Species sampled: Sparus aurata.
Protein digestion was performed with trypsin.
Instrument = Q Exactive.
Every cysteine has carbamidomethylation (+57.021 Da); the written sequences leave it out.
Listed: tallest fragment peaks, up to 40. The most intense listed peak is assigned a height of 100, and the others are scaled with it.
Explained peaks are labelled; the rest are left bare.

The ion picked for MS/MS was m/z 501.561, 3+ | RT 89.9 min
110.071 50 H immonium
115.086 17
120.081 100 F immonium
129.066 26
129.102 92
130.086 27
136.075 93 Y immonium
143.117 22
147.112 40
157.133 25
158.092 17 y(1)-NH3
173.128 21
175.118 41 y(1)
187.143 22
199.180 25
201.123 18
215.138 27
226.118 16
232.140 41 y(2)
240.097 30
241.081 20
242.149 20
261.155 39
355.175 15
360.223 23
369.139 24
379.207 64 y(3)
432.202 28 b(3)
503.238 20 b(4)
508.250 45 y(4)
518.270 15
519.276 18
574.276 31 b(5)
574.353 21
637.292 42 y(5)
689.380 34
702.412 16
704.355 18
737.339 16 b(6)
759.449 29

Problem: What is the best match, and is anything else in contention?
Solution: FFHAAYEEEFGR, 99%

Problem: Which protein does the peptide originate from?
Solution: Eukaryotic translation initiation factor 3 subunit I (EIF3I, A0A671THB7), residues 269 to 280.

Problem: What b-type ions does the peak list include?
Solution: b3, b4, b5 and b6.

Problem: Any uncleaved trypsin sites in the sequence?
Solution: The peptide contains none.

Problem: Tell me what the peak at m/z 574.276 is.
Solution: m/z 574.276 is labelled b(5), which refers to the first 5 residues (FFHAA), charge 1+.